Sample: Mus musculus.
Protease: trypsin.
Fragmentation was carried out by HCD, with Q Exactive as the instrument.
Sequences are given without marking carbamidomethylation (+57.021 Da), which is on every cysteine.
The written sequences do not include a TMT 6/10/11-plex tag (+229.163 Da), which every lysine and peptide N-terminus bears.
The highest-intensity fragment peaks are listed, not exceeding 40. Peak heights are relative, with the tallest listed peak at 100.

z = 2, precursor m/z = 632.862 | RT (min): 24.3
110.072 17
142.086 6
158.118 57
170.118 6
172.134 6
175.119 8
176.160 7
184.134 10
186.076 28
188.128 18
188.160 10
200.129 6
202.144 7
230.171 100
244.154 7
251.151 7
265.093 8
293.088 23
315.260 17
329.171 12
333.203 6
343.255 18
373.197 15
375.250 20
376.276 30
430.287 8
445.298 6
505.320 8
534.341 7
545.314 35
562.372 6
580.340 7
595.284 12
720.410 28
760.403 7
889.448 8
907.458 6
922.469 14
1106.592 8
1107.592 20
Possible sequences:
1) LSDSQEK (prob. 0.95)
Modified residues: only the fixed ones | Chemical formula: C48[13C]8H95N11[15N]2O19 | Matched intensity: 44% | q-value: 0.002 | Protein match: Utrophin (Utrn, E9Q6R7) | Protein positions: 1120-1126 | Protein's organism: Mus musculus | Neutral mass: 1263.709 Da
What each peak is:
230.171: intact tag
315.260: a(1)
343.255: b(1)
376.276: y(1)
430.287: b(2)
505.320: y(2)
545.314: b(3)
720.410: y(4)
760.403: b(5)
889.448: b(6)
922.469: y(6)